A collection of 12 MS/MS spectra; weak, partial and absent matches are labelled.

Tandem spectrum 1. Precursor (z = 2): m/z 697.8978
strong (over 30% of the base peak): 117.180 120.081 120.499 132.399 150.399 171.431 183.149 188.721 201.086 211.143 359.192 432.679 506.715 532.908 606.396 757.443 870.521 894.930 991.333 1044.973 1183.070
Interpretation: AENPLLTLLAPDK (prob. 90%)
Intensity explained: 26%
Bonds covered: 4 of 12
Source protein: Alpha-mannosidase (BKM63_11265, A0A1J7C929)
Location: 365-377
Order taken from the database: A1-E2, N3-L5, T7-A10, P11-K13
What each peak is:
| m/z | ion |
|---|---|
| 201.086 | b2 |
| 359.192 | y3 |
| 757.443 | y7 |
| 870.521 | y8 |

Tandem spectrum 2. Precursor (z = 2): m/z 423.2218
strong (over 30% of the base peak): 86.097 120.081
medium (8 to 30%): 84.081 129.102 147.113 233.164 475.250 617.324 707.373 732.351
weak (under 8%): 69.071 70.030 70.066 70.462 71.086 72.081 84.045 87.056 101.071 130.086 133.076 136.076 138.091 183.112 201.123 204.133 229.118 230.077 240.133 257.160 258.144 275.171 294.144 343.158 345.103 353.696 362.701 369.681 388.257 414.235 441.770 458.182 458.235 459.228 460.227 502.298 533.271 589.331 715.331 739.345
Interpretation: IDDNLQK (prob. 99%)
Intensity explained: 60%
Bonds covered: 6 of 6
Source protein: Uncharacterized protein (SAMN05444388_104378, A0A1M5N236)
Location: 63-69
Order taken from the database: none
What each peak is:
| m/z | ion |
|---|---|
| 84.045 | immonium Q-NH3 |
| 84.081 | immonium K-NH3 |
| 86.097 | immonium L/I |
| 87.056 | immonium N |
| 101.071 | immonium Q |
| 129.102 | y1-H2O |
| 130.086 | y1-NH3 |
| 147.113 | y1 |
| 201.123 | a2 |
| 229.118 | b2 |
| 230.077 | int(DN) |
| 257.160 | y2-H2O |
| 258.144 | y2-NH3 |
| 275.171 | y2 |
| 343.158 | int(DNL) |
| 345.103 | int(DDN) |
| 388.257 | y3 |
| 502.298 | y4 |
| 617.324 | y5 |
| 715.331 | y6-NH3 |
| 732.351 | y6 |

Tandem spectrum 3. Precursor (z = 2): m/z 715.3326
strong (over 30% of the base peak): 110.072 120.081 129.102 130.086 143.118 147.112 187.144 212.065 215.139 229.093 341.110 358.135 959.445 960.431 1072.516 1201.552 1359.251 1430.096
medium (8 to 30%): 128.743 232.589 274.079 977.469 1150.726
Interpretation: NNELTNSYEFAK (prob. 90%)
Intensity explained: 65%
Bonds covered: 4 of 11
Source protein: Aspartyl protease (Fjoh_4024, A5FCP0)
Location: 77-88
Order taken from the database: T5-A11
What each peak is:
| m/z | ion |
|---|---|
| 120.081 | immonium F |
| 129.102 | y1-H2O |
| 130.086 | y1-NH3 |
| 147.112 | y1 |
| 187.144 | int(LT-CO) |
| 212.065 | b2-NH3 |
| 215.139 | int(LT) |
| 229.093 | b2 |
| 341.110 | b3-NH3 |
| 358.135 | b3 |
| 959.445 | y8 |
| 1072.516 | y9 |

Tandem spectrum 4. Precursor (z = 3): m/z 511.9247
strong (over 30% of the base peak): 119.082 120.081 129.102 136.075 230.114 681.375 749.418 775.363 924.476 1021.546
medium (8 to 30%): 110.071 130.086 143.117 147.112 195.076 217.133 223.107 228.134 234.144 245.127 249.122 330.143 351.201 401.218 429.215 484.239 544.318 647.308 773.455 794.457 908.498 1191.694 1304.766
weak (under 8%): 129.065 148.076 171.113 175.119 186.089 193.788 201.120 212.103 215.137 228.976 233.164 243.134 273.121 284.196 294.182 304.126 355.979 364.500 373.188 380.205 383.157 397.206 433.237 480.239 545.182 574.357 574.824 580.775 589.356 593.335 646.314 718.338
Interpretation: VQEAAFLGAYSYSK (prob. 99%)
Intensity explained: 37%
Bonds covered: 9 of 13
Order taken from the database: V1-Q2, E3-F6
What each peak is:
| m/z | ion |
|---|---|
| 120.081 | immonium F |
| 129.102 | y1-H2O |
| 130.086 | y1-NH3 |
| 136.075 | immonium Y |
| 147.112 | y1 |
| 228.134 | b2 |
| 234.144 | y2 |
| 397.206 | y3 |
| 484.239 | y4 |
| 646.314 | b6 |
| 647.308 | y5 |
| 718.338 | y6 |
| 775.363 | y7 |

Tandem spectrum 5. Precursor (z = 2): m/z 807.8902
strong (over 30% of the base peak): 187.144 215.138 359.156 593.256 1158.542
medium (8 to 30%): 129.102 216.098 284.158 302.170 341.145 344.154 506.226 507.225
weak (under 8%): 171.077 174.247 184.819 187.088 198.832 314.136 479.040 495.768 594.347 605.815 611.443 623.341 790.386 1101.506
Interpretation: NTQLGTDYSQNFVK (prob. 90%)
Intensity explained: 15%
Bonds covered: 4 of 13
Source protein: Outer membrane receptor proteins, mostly Fe transport (SAMN05444388_101457, A0A1M5GKQ4)
Location: 594-607
Order taken from the database: N1-T2, T6-K14
What each peak is:
| m/z | ion |
|---|---|
| 129.102 | y1-H2O |
| 216.098 | b2 |
| 344.154 | b3 |
| 1101.506 | y9 |
| 1158.542 | y10 |

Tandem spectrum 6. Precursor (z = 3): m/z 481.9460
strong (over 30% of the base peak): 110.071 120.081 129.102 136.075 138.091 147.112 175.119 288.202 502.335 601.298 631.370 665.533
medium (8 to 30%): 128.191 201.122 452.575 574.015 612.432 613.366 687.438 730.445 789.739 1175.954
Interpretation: KPDM(ox)ILVETIIR (prob. 99%)
Intensity explained: 44%
Bonds covered: 6 of 11
Source protein: Uncharacterized protein (Fjoh_1486, A5FJV6)
Location: 482-493
Order taken from the database: K1-I5, T9-I10
What each peak is:
| m/z | ion |
|---|---|
| 175.119 | y1 |
| 288.202 | y2 |
| 502.335 | y4 |
| 601.298 | b5 |
| 613.366 | y5-H2O |
| 631.370 | y5 |
| 730.445 | y6 |

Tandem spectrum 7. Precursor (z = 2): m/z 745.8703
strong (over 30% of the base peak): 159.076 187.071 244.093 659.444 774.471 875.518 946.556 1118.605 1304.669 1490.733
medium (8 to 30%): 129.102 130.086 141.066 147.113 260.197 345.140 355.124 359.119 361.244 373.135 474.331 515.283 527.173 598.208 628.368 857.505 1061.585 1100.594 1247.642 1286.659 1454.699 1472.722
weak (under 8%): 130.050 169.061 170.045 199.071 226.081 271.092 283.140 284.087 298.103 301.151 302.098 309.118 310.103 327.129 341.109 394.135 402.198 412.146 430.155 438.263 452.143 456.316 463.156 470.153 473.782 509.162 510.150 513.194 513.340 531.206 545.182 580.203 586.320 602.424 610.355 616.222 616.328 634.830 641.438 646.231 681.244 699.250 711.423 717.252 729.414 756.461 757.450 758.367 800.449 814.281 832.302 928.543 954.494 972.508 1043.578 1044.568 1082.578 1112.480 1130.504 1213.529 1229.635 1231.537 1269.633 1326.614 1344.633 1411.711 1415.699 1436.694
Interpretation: ENTSNLSEDQLIK (prob. 90%)
Intensity explained: 21%
Bonds covered: 4 of 12
Source protein: ATP-dependent Clp protease ATP-binding subunit ClpA (SAMN05444388_104303, A0A1M5MU21)
Location: 418-430
Order taken from the database: E1-N2, S4-L11
What each peak is:
| m/z | ion |
|---|---|
| 129.102 | y1-H2O |
| 130.086 | y1-NH3 |
| 147.113 | y1 |
| 226.081 | b2-H2O |
| 244.093 | b2 |
| 260.197 | y2 |
| 327.129 | b3-H2O |
| 345.140 | b3 |
| 1213.529 | b11-H2O |
| 1229.635 | y11-H2O |
| 1231.537 | b11 |
| 1247.642 | y11 |
| 1326.614 | b12-H2O |
| 1344.633 | b12 |
| 1490.733 | precursor |

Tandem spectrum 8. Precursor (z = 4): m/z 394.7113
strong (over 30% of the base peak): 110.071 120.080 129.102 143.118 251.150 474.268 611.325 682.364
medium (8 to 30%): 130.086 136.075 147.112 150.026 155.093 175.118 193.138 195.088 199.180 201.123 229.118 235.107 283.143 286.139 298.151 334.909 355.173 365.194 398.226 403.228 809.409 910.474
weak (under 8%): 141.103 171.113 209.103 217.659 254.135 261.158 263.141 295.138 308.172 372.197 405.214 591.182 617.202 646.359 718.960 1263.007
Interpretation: LHNSTLDLAHALDR (prob. 99%)
Intensity explained: 50%
Bonds covered: 9 of 13
Order taken from the database: L1-H2, S4-L6, L12-D13
What each peak is:
| m/z | ion |
|---|---|
| 110.071 | immonium H |
| 175.118 | y1 |
| 201.123 | int(LD-CO) |
| 209.103 | int(AH) |
| 229.118 | int(LD) |
| 251.150 | b2 |
| 365.194 | b3 |
| 398.226 | y7 2+ |
| 403.228 | y3 |
| 474.268 | y4 |
| 611.325 | y5 |
| 682.364 | y6 |
| 910.474 | y8 |

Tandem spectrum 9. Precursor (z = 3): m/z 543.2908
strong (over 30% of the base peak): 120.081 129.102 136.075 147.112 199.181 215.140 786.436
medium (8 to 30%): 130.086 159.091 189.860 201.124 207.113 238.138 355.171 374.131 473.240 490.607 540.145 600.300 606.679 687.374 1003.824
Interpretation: LLSGNDLEVTLYYK (prob. 90%)
Intensity explained: 60%
Bonds covered: 5 of 13
Source protein: Putative auto-transporter adhesin, head GIN domain (SAMN05444388_101928, A0A1M5HMU5)
Location: 76-89
Order taken from the database: L1-D6, L7-E8, T10-L11
What each peak is:
| m/z | ion |
|---|---|
| 129.102 | y1-H2O |
| 130.086 | y1-NH3 |
| 136.075 | immonium Y |
| 147.112 | y1 |
| 199.181 | a2 |
| 201.124 | int(LS) |
| 215.140 | int(TL) |
| 374.131 | int(SGND) |
| 473.240 | y3 |
| 600.300 | b6 |
| 687.374 | y5 |
| 786.436 | y6 |

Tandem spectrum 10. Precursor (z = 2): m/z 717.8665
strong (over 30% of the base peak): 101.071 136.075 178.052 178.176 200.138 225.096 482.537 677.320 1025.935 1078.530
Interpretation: TVVGGSIGSFYGYK (prob. 60%)
What each peak is:
| m/z | ion |
|---|---|
| 136.075 | immonium Y |
| 677.320 | y5 |
| 1078.530 | y10 |

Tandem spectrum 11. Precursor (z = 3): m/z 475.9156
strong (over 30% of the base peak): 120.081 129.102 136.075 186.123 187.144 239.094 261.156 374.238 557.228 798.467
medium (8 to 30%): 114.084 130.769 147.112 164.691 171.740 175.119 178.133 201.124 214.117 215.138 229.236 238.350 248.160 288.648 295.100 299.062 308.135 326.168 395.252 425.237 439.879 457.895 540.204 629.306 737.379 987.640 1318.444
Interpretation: NVDNNAPDLVLNK (prob. 99%)
Intensity explained: 36%
Bonds covered: 6 of 12
Source protein: Hypothetical lipoprotein (Fjoh_3511, A5FE51)
Location: 26-38
Order taken from the database: N1-V2, D3-N5, P7-V10
What each peak is:
| m/z | ion |
|---|---|
| 129.102 | y1-H2O |
| 147.112 | y1 |
| 186.123 | a2 |
| 214.117 | b2 |
| 261.156 | y2 |
| 326.168 | int(PDL) |
| 374.238 | y3 |
| 425.237 | int(PDLV) |
| 540.204 | b5-NH3 |
| 557.228 | b5 |
| 798.467 | y7 |

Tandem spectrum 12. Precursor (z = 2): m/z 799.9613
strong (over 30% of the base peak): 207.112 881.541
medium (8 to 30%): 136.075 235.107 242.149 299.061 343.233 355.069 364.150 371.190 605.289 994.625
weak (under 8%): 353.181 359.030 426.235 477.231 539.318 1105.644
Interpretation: AYELQIPLSQLPVK (prob. 90%)
Intensity explained: 91%
Bonds covered: 6 of 13
Source protein: Uncharacterized protein (SAMN05444388_10735, A0A1M5QID9)
Location: 82-95
Order taken from the database: A1-Y2, P7-L11, P12-K14
What each peak is:
| m/z | ion |
|---|---|
| 136.075 | immonium Y |
| 207.112 | a2 |
| 235.107 | b2 |
| 242.149 | int(LQ) |
| 343.233 | y3 |
| 353.181 | int(ELQ-H2O) |
| 364.150 | b3 |
| 371.190 | int(ELQ) |
| 426.235 | int(PLSQ) |
| 477.231 | b4 |
| 539.318 | int(PLSQL) |
| 605.289 | b5 |
| 881.541 | y8 |
| 994.625 | y9 |
| 1105.644 | y10-NH3 |

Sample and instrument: In terms of species, the sample is from Flavobacterium johnsoniae. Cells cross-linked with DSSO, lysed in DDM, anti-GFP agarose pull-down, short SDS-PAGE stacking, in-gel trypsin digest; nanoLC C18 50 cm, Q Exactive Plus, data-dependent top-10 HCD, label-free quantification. Proteolysis was carried out with trypsin. Spectra from Q Exactive Plus. Fragment m/z values are singly charged equivalents where a charge could be assigned, and as recorded otherwise.